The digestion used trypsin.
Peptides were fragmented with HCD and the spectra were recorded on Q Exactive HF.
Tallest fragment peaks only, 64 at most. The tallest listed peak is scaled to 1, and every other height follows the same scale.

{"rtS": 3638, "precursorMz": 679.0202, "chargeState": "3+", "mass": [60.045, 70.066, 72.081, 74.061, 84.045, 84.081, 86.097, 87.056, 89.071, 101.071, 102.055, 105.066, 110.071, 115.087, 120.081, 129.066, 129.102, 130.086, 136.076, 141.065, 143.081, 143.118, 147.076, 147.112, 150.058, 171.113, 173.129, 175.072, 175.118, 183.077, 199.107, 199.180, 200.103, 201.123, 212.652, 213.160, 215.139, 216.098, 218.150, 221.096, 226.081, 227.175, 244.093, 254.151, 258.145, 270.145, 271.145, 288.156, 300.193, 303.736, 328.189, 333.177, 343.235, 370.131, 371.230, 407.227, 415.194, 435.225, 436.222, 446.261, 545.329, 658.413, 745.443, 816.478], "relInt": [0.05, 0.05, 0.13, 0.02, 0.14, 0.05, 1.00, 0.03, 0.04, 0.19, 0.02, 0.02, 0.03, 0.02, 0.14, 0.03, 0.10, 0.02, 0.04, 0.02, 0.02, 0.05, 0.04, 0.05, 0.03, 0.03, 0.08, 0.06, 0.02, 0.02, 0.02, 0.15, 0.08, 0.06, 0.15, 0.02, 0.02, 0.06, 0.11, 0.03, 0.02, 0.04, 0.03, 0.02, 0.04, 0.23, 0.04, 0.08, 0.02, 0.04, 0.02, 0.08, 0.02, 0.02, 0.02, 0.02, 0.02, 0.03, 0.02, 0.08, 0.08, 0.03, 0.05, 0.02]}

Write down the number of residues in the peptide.
Number of residues: 20.

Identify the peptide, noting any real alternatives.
{"SSLFGNQSQAQAASIVLDAK": "99%"}

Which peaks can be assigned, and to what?
60.045 a1, 72.081 imm(V), 74.061 y1²⁺, 84.045 imm(Q-NH3), 84.081 imm(K-NH3), 86.097 imm(L/I), 87.056 imm(N), 101.071 imm(Q), 115.087 AA-CO internal, 120.081 imm(F), 129.102 y1-H2O, 130.086 y1-NH3, 143.081 AA internal, 147.076 a2, 147.112 y1, 175.072 b2, 200.103 QA internal, 201.123 y2-NH3, 213.160 IV internal, 216.098 QS internal, 218.150 y2, 270.145 b3-H2O, 288.156 b3, 300.193 SIV internal, 328.189 VLD internal, 333.177 y3, 371.230 ASIV internal, 407.227 a4, 415.194 QSQA internal, 435.225 b4, 446.261 y4, 545.329 y5, 658.413 y6, 745.443 y7, 816.478 y8